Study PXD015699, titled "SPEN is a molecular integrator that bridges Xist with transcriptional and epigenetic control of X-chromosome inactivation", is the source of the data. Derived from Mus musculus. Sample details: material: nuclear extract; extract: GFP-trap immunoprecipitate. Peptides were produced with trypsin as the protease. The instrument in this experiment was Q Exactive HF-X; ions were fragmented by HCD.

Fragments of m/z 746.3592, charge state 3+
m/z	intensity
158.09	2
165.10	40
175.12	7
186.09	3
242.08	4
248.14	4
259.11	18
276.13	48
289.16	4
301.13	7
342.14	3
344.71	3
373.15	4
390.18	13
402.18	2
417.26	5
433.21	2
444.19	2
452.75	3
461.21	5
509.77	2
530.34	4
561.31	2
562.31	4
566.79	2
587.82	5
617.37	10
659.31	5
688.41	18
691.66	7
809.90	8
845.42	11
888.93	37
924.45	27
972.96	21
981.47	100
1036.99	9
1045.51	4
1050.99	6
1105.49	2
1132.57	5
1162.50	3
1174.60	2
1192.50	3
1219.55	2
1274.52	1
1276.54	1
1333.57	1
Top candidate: FQNASASRNEGGNSEASLKNR (high)
PTMs: none
Molecular formula: C89H145N33O35
Matched intensity: 79%
Bond coverage: 15 of 20
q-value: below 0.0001
Taxon: Mus musculus
Precursor neutral mass: 2236.056 Da
Ions assigned: 158.09 = y1-17, 175.12 = y1, 186.09 = internal NA, 248.14 = a2, 259.11 = b2-17, 276.13 = b2, 289.16 = y2, 344.71 = y6^2+, 373.15 = b3-17, 390.18 = b3, 417.26 = y3, 444.19 = b4-17, 452.75 = y8^2+, 461.21 = b4, 509.77 = y9^2+, 530.34 = y4, 566.79 = y11^2+, 617.37 = y5, 688.41 = y6, 809.90 = y15^2+, 845.42 = y16^2+, 888.93 = y17^2+, 924.45 = y18^2+, 972.96 = y19-17^2+, 981.47 = y19^2+, 1036.99 = y20-17^2+, 1045.51 = y20^2+, 1132.57 = y11, 1219.55 = b12